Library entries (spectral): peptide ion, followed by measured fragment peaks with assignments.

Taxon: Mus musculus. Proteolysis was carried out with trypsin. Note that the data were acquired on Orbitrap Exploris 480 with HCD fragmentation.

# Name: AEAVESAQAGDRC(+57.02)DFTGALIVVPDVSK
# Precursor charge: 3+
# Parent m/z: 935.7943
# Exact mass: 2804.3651
       No.        m/z  abundance      label
-------------------------------------------
         1    110.071          6
         2    120.081          6      imm F
         3    129.102          8     y1-H2O
         4    143.118         11 internal AV-CO
         5    147.113          6         y1
         6    171.112          9 internal AV
         7    173.092         16         a2
         8    201.087         47         b2
         9    213.086          9 internal PD
        10    233.128          8
        11    234.145         12         y2
        12    261.123         19
        13    272.124         49         b3
        14    275.171          7
        15    312.155         12 internal VPD
        16    333.213         14         y3
        17    343.198         12         a4
        18    371.192         10         b4
        19    374.207         23
        20    388.256          6
        21    395.204          6
        22    399.187          6 internal PDVS
        23    545.292        100         y5
        24    644.361         29         y6
        25    669.279          6
        26    733.802          6
        27    743.428         26         y7
        28    790.344          6
        29    856.513         19         y8
        30    857.537          6
        31    878.409          7
        32    969.601          8         y9
        33    975.492          7
        34   1015.458          8
        35   1097.665          6        y11
        36   1110.537          6
        37   1153.574         10     y22^2+
        38   1218.098          7     y23^2+
        39   1313.627         12
        40   1384.665         13
Certainty: almost certain, 99%